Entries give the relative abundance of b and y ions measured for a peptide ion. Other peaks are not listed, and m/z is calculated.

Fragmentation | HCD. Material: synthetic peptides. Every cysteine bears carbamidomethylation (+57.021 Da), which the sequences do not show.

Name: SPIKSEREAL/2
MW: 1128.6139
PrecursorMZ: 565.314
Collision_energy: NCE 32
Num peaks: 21
132.102 2 y_1
185.092 34 b_2
203.139 1 y_2
298.176 10 b_3
399.727 2 b_7^2
416.730 14 y_7^2
426.271 4 b_4
464.248 5 b_8^2
473.272 8 y_8^2
488.283 6 y_4
499.767 11 b_9^2
513.303 3 b_5
521.798 32 y_9^2
617.325 10 y_5
642.346 1 b_6
704.357 92 y_6
798.447 1 b_7
832.452 100 y_7
945.536 40 y_8
998.527 1 b_9
1042.589 2 y_9

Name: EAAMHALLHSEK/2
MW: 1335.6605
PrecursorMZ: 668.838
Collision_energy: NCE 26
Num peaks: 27
147.113 20 y_1
201.087 17 b_2
272.124 63 b_3
276.155 21 y_2
363.187 66 y_3
403.165 14 b_4
467.759 68 y_8^2
487.747 7 b_9^2
500.246 43 y_4
531.263 9 b_10^2
533.279 53 y_9^2
540.224 52 b_5
568.798 84 y_10^2
595.785 63 b_11^2
604.316 49 y_11^2
611.261 35 b_6
613.330 36 y_5
724.345 32 b_7
726.414 46 y_6
797.452 91 y_7
837.429 38 b_8
934.510 100 y_8
974.488 33 b_9
1061.520 11 b_10
1065.551 25 y_9
1136.588 12 y_10
1190.562 8 b_11

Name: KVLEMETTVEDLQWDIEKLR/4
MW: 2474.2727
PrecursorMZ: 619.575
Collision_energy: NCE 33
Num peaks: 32
171.131 1 b_3^2
175.119 32 y_1
228.171 5 b_2
273.174 1 y_4^2
288.203 13 y_2
329.716 3 y_5^2
341.255 7 b_3
365.694 3 b_6^2
387.229 4 y_6^2
416.218 4 b_7^2
416.298 13 y_3
439.238 2 y_10^3
466.742 1 b_8^2
470.297 17 b_4
480.269 18 y_7^2
515.275 5 y_12^3
544.298 15 y_8^2
545.341 20 y_4
600.840 31 y_9^2
601.338 39 b_5
722.875 100 y_11^2
730.380 24 b_6
772.409 42 y_12^2
773.452 38 y_6
822.933 18 y_13^2
831.428 9 b_7
873.457 11 y_14^2
932.476 14 b_8
959.531 41 y_7
1031.544 3 b_9
1087.589 12 y_8
1200.674 2 y_9

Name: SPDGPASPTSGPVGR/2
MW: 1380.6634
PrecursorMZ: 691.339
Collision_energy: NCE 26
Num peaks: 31
175.119 2 y_1
185.092 8 b_2
232.140 10 y_2
300.119 15 b_3
331.209 1 y_3
357.140 19 b_4
385.711 2 y_8^2
428.262 4 y_4
429.227 1 y_9^2
454.193 2 b_5
485.283 9 y_5
513.272 17 y_11^2
525.230 17 b_6
541.783 16 y_12^2
572.315 6 y_6
599.297 6 y_13^2
612.262 29 b_7
647.823 22 y_14^2
673.363 6 y_7
709.315 1 b_8
770.416 100 y_8
810.363 2 b_9
857.448 34 y_9
897.395 2 b_10
928.485 7 y_10
954.416 2 b_11
1025.537 24 y_11
1082.559 16 y_12
1150.537 4 b_13
1197.586 11 y_13
1207.559 1 b_14

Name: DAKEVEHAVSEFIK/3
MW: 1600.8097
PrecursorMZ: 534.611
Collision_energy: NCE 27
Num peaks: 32
147.113 54 y_1
187.071 14 b_2
260.197 11 y_2
315.166 2 b_3
397.226 3 y_7^2
405.193 100 b_7^2
407.265 13 y_3
440.712 71 b_8^2
444.209 12 b_4
465.756 34 y_8^2
490.246 18 b_9^2
530.277 5 y_9^2
533.762 5 b_10^2
536.308 4 y_4
543.277 9 b_5
579.811 21 y_10^2
598.283 36 b_11^2
623.340 49 y_5
644.333 84 y_11^2
671.817 38 b_12^2
672.320 61 b_6
708.380 72 y_12^2
722.408 67 y_6
728.359 9 b_13^2
743.899 8 y_13^2
793.445 71 y_7
809.379 7 b_7
880.416 2 b_8
930.504 6 y_8
979.484 3 b_9
1195.559 2 b_11
1342.627 5 b_12

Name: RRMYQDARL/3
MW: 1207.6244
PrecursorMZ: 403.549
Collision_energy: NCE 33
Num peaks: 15
132.102 7 y_1
157.108 10 b_2^2
222.629 2 b_3^2
288.203 2 y_2
304.160 3 b_4^2
359.240 53 y_3
368.190 8 b_5^2
425.703 100 b_6^2
461.222 13 b_7^2
474.267 26 y_4
602.326 11 y_5
607.313 7 b_4
735.372 2 b_5
765.389 5 y_6
896.429 3 y_7

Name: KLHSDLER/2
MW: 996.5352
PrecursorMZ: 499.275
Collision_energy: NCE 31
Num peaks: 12
175.119 21 y_1
242.186 7 b_2
378.685 100 y_6^2
379.245 7 b_3
417.246 18 y_3
435.227 17 y_7^2
532.273 8 y_4
581.304 2 b_5
619.305 52 y_5
756.363 62 y_6
823.431 2 b_7
869.448 29 y_7

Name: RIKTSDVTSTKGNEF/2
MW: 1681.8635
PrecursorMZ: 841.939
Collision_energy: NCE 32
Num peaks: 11
594.288 31 y_5
609.346 39 b_11^2
637.857 39 b_12^2
694.878 62 b_13^2
701.394 50 b_6
759.400 100 b_14^2
800.462 30 b_7
901.510 23 b_8
988.542 20 b_9
1089.590 19 b_10
1217.685 22 b_11

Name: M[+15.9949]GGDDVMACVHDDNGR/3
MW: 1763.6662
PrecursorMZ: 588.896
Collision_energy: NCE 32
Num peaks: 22
175.119 17 y_1
205.064 34 b_2
262.086 4 b_3
346.183 33 y_3
357.152 38 y_6^2
377.113 6 b_4
406.686 13 y_7^2
461.210 18 y_4
486.701 28 y_8^2
522.220 55 y_9^2
576.237 50 y_5
587.740 100 y_10^2
637.274 28 y_11^2
694.788 21 y_12^2
713.296 88 y_6
752.301 8 y_13^2
780.812 17 y_14^2
809.323 17 y_15^2
812.365 34 y_7
972.395 30 y_8
1043.432 31 y_9
1174.473 15 y_10

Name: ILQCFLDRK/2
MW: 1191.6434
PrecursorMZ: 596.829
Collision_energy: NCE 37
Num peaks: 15
147.113 6 y_1
227.175 21 b_2
303.214 48 y_2
339.700 2 y_5^2
355.234 7 b_3
418.241 18 y_3
419.716 8 y_6^2
483.745 7 y_7^2
515.265 2 b_4
531.325 25 y_4
540.287 12 y_8^2
678.393 42 y_5
838.424 100 y_6
966.483 68 y_7
1079.567 21 y_8

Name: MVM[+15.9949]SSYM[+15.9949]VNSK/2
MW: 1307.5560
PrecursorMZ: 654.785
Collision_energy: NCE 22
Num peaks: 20
147.113 3 y_1
231.116 30 b_2
234.145 6 y_2
348.188 13 y_3
378.152 36 b_3
447.256 8 y_4
465.184 6 b_4
539.731 100 y_9^2
552.216 4 b_5
589.265 29 y_10^2
594.292 9 y_5
757.355 22 y_6
844.387 20 y_7
862.314 5 b_7
931.419 63 y_8
961.383 5 b_8
1075.426 3 b_9
1078.454 63 y_9
1162.458 3 b_10
1177.523 4 y_10

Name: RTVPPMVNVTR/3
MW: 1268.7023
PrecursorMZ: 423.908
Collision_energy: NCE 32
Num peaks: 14
175.119 19 y_1
227.642 32 b_4^2
258.156 3 b_2
276.167 18 y_2
276.169 18 b_5^2
357.224 100 b_3
375.235 12 y_3
454.277 4 b_4
489.278 53 y_4
588.346 36 y_5
682.370 45 b_6
719.387 12 y_6
781.439 2 b_7
816.440 12 y_7

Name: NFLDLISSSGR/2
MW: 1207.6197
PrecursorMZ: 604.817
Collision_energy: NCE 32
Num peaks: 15
175.119 5 y_1
232.140 2 y_2
262.119 52 b_2
319.172 4 y_3
360.206 2 y_7^2
375.203 35 b_3
406.204 15 y_4
490.230 22 b_4
493.237 71 y_5
603.314 8 b_5
606.321 59 y_6
716.398 2 b_6
719.405 47 y_7
834.432 100 y_8
947.516 94 y_9